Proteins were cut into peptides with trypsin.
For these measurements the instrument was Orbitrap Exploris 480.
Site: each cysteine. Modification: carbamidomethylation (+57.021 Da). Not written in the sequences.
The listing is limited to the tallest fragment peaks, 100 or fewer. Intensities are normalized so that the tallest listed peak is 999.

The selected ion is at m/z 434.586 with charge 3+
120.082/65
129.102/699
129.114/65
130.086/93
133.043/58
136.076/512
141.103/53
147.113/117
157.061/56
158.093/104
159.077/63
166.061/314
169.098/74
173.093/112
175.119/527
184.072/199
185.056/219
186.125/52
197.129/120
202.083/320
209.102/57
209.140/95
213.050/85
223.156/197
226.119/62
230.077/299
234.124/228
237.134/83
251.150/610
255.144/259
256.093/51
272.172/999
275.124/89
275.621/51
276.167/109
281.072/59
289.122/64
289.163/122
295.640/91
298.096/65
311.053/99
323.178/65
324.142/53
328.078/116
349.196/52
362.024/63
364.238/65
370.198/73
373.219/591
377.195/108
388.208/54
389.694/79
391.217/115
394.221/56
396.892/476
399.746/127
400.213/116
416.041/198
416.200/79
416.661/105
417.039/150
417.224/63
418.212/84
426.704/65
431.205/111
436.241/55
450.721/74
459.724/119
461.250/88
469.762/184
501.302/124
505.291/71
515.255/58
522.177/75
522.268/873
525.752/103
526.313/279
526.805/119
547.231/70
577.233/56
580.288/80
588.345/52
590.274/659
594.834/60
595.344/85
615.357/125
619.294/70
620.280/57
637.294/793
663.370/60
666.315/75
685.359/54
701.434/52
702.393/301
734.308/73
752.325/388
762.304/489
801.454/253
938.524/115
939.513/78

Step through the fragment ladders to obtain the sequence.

A neutral mass of 1300.736 Da follows from the precursor at m/z 434.586 with charge 3+.

y-ion ladder, read starting at the C-terminus, from H2O plus a proton (19.018):
y1 175.119: +156.101 = R
y2 276.167: +101.048 = T
y3 373.219: +97.052 = P
y5 615.357: +242.138 = a gap that fits E + L/I, or K + N (order open)
y6 702.393: +87.036 = S
y7 801.454: +99.061 = V
y8 938.524: +137.070 = H
Whole peptide (MH+) minus the last y ion: 363.22 = a stretch of undetermined residues

Take a proton (1.007) as the start and read the b series from the N-terminus:
b2 251.150: +250.143 = a gap that fits H + L/I (order open)
b3 364.238: +113.088 = L/I
b4 501.302: +137.064 = H

The steps fix {250.143}LHVS{242.138}PTR, where a mass stands for residues that they leave open. I and L are not distinguished.

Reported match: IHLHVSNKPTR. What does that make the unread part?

250.143: IH, 250.143 by calculation
242.138: NK, 242.138 by calculation
Total: 1300.736 Da calculated, 1300.736 Da from the precursor.

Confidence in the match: almost certain
Assigned peaks: 129.114 (R immonium); 158.093 (y1-NH3); 175.119 (y1); 223.156 (a2); 251.150 (b2); 276.167 (y2); 364.238 (b3); 373.219 (y3); 388.208 (int HLH); 396.892 (y10(3+)); 461.250 (y8-NH3(2+)); 469.762 (y8(2+)); 501.302 (b4); 505.291 (b9-NH3(2+)); 526.313 (y9(2+)); 594.834 (y10(2+)); 615.357 (y5); 685.359 (y6-NH3); 702.393 (y6); 801.454 (y7); 938.524 (y8)